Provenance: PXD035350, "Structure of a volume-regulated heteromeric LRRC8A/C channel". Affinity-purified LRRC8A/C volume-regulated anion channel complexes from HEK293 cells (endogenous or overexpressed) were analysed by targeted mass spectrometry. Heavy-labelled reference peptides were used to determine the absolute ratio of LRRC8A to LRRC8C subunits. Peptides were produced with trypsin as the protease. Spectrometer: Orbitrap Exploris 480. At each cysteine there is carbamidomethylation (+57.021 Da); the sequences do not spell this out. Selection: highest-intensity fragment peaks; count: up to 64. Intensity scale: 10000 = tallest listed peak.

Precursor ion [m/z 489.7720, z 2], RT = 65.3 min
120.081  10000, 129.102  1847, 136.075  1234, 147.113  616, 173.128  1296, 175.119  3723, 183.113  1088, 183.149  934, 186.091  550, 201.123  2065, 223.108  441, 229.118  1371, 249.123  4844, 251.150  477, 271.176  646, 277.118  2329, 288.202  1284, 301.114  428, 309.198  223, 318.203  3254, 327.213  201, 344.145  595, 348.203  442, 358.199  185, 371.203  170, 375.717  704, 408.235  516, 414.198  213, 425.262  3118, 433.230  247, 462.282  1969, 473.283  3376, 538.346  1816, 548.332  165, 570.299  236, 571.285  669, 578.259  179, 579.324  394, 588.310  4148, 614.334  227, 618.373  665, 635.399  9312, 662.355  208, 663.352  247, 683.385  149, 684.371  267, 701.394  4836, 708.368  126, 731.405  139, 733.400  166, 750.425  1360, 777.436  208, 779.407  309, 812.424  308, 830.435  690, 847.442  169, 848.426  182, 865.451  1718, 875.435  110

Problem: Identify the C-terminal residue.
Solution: It is arginine (R).

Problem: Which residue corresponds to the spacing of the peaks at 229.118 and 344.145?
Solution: The distance between the peaks is 115.027, which fits the residue mass of aspartate (D), 115.027.

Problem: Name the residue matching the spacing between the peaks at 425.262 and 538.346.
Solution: The gap equals 113.084 and corresponds to leucine or isoleucine (L/I), which has a residue mass of 113.084.

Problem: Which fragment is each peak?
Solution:
| m/z | ion |
|---|---|
| 175.119 | y1 |
| 288.202 | y2 |
| 425.262 | y3 |
| 538.346 | y4 |
| 635.399 | y5 |
| 318.203 | y5++ |
| 750.425 | y6 |
| 375.717 | y6++ |
| 865.451 | y7 |
| 433.230 | y7++ |
| 229.118 | b2 |
| 344.145 | b3 |
| 271.176 | y2-NH3 |
| 408.235 | y3-NH3 |
| 618.373 | y5-NH3 |
| 733.400 | y6-NH3 |
| 847.442 | y7-H2O |
| 848.426 | y7-NH3 |
| 201.123 | a2 |
| 251.150 | internal LH |
| 348.203 | internal PLH |

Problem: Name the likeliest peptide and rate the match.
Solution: LDDPLHLR [very strong]

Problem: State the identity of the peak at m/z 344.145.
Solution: For m/z 344.145, the assignment is b3: the first 3 residues (LDD), charge 1+.

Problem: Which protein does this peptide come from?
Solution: Huntingtin-interacting protein 1-related protein (HIP1R, O75146, Homo sapiens), residues 642 to 649 (shared; other genes: 1).

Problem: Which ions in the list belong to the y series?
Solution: y1, y2, y3, y4, y5, y6 and y7.